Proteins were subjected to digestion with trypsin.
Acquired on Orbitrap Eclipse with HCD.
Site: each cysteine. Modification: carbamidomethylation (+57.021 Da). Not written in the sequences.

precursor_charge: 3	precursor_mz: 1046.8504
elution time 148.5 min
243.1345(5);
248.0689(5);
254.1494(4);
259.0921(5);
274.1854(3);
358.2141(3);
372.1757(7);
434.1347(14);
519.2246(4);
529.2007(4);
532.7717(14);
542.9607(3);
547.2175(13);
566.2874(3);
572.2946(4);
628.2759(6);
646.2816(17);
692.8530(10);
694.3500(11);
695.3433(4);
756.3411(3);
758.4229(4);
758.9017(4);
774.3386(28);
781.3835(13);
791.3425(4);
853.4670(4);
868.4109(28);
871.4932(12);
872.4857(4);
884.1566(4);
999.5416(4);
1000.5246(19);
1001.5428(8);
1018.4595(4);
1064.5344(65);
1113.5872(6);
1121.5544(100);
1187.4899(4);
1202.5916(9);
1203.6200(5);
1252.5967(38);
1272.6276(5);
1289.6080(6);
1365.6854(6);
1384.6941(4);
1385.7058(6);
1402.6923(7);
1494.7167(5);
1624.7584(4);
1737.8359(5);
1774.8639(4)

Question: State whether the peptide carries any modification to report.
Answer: None.

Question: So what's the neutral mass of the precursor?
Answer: In daltons, 3137.529, from (m/z − 1.00728) × 3.

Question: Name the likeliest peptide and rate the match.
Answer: SCGEIVQPFLASILEELMGPVSSGFSEVR, probability 0.99

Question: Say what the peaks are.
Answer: 243.1345 EI internal | 248.0689 b2 | 254.1494 GPV internal | 259.0921 EE internal | 274.1854 y2 | 358.2141 PFL internal | 372.1757 LEE internal | 434.1347 b4 | 519.2246 a5 | 529.2007 b5-18 | 532.7717 y10^2 | 547.2175 b5 | 628.2759 b6-18 | 646.2816 b6 | 694.3500 y6 | 756.3411 b7-18 | 774.3386 b7 | 781.3835 y7 | 868.4109 y8 | 1018.4595 b9 | 1064.5344 y10 | 1121.5544 y11 | 1202.5916 b11 | 1252.5967 y12 | 1289.6080 b12 | 1365.6854 y13 | 1384.6941 b13-18 | 1385.7058 b13-18 M+1 | 1402.6923 b13 | 1494.7167 y14

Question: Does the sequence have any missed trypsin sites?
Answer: No missed cleavages.